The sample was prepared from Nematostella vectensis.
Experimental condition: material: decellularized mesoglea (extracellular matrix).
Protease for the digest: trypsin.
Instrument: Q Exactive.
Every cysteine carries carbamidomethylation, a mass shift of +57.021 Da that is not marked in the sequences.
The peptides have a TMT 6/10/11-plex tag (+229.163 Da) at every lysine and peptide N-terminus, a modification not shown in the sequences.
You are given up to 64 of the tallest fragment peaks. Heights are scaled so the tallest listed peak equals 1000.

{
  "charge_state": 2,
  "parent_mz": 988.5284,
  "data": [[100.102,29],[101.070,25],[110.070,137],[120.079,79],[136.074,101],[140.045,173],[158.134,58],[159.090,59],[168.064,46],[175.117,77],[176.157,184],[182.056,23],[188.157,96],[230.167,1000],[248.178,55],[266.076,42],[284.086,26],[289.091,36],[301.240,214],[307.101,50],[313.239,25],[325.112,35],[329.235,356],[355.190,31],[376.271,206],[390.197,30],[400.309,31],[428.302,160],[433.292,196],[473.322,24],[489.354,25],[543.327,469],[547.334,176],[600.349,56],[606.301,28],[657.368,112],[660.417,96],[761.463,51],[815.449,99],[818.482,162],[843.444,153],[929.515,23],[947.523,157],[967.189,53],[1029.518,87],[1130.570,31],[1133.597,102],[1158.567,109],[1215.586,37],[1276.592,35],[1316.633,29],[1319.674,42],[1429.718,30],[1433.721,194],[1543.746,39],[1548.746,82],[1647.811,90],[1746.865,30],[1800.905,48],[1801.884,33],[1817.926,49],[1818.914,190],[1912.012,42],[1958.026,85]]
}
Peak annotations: 376.271 [y1+ +K] | 433.292 [y2+ +G] | 547.334 [y3+ +N] | 660.417 [y4+ +L] | 761.463 [y5+ +T] | 818.482 [y6+ +G] | 947.523 [y7+ +E] | 1133.597 [y8+ +W] | 1319.674 [y9+ +W] | 1433.721 [y11+ +GG] | 1548.746 [y12+ +D] | 1647.811 [y13+ +V] | 329.235 [b1+ +V] | 428.302 [b2+ +V] | 543.327 [b3+ +D] | 600.349 [b4+ +G] | 657.368 [b5+ +G] | 843.444 [b6+ +W] | 1029.518 [b7+ +W] | 1158.567 [b8+ +E] | 1215.586 [b9+ +G] | 1316.633 [b10+ +T] | 1429.718 [b11+ +L] | 1543.746 [b12+ +N] | 929.515 [y7-H2O+] | 301.240 [a1+] | 400.309 [a2+] | 815.449 [a6+] | 1130.570 [a8+] | 159.090 [immonium W] | 230.167 [tag ion]
Top candidate: VVDGGWWEGTLNGK [near certain]
Modified residues: only the fixed ones; Calculated monoisotopic mass: 1975.0569 Da; Bond coverage: 13 of 13; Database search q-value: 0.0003; Protein: Rho guanine nucleotide exchange factor 7 (NEMVEDRAFT_v1g245940, A7SKW6); Measured neutral mass: 1975.042 Da; Order not fixed by the main ion series: none